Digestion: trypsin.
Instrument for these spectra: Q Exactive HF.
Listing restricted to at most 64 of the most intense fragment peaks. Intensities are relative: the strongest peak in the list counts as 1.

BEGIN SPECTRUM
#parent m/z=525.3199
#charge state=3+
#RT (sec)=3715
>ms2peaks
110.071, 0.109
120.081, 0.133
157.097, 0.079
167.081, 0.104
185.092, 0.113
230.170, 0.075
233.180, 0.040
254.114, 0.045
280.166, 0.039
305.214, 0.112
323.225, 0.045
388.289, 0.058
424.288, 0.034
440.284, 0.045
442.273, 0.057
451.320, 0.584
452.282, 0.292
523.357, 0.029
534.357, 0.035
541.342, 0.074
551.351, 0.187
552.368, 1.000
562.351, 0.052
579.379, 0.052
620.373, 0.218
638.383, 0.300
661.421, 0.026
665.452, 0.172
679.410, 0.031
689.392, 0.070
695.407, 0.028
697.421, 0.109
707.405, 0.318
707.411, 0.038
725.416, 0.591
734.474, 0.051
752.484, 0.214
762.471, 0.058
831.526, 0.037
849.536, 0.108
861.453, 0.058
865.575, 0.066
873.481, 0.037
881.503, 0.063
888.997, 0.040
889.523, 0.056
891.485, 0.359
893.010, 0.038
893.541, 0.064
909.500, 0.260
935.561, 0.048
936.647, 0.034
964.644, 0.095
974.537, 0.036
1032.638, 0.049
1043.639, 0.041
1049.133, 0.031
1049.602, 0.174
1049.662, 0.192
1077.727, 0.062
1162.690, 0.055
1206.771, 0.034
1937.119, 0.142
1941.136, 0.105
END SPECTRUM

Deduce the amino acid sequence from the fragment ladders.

The 3+ precursor ion, m/z 525.3199, has neutral mass 1572.938 Da.

We read the y series from the C-terminus, starting from water plus a proton (19.018):
y1 451.320: +432.302 = K(+304.21)
y2 552.368: +101.048 = T
y3 665.452: +113.084 = L/I
y4 752.484: +87.032 = S
y5 849.536: +97.052 = P
The whole peptide (MH+) lies 724.41 above the last y ion, matching an open gap

Stepping through the b ions from the N-terminus, beginning from a proton (1.007):
b1 452.282: +451.275 = F with the terminal +304.21
b2 551.351: +99.069 = V
b3 638.383: +87.032 = S
b4 725.416: +87.033 = S
b6 909.500: +184.084 = maybe P + S; order not shown
From the final b ion to the full peptide (MH+, water subtracted): 646.43 = an open gap

The sequence assigned to this spectrum is (tmtpro)-FVSSPSITK(tmtpro), and its computed mass is 1572.937 Da. These steps cannot tell L from I.

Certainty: 99%
What each peak is: 120.081: immonium F; 157.097: internal-SP-CO; 167.081: internal-SP-H2O; 185.092: internal-SP; 305.214: cleaved tag; 424.288: a1; 451.320: y1; 452.282: b1; 523.357: a2; 534.357: y2-H2O; 551.351: b2; 552.368: y2; 620.373: b3-H2O; 638.383: b3; 665.452: y3; 697.421: a4; 707.405: b4-H2O; 725.416: b4; 734.474: y4-H2O; 752.484: y4; 831.526: y5-H2O; 849.536: y5; 881.503: a6; 891.485: b6-H2O; 909.500: b6